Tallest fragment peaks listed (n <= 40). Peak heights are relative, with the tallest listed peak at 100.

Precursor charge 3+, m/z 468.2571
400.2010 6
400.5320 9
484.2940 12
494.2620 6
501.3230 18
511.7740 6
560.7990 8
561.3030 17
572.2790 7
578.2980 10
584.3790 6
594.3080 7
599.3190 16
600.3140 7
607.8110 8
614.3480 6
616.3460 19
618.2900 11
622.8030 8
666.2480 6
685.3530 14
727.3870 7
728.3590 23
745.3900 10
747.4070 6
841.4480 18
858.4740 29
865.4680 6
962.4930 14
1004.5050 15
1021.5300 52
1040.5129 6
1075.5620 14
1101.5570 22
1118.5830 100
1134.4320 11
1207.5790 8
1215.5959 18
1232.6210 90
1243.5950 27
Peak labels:
501.3230,y4
616.3460,y5
745.3900,y6
858.4740,y7
1021.5300,y8
1118.5830,y9
1232.6210,y10
484.2940,y4-NH3
599.3190,y5-NH3
727.3870,y6-H2O
728.3590,y6-NH3
841.4480,y7-NH3
1004.5050,y8-NH3
1101.5570,y9-NH3
1215.5959,y10-NH3
607.8110,y10-H2O^2
Candidates:
1. GLNPYIEDVARR (fairly high)
Molecular formula: C61H99N19O19
Calculated mass: 1401.7365 Da
Explained intensity: 67%
Bond coverage: 7 of 11
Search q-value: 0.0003
Neutral mass: 1401.749 Da

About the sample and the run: Digestion protease: trypsin. The instrument in this experiment was timsTOF Pro.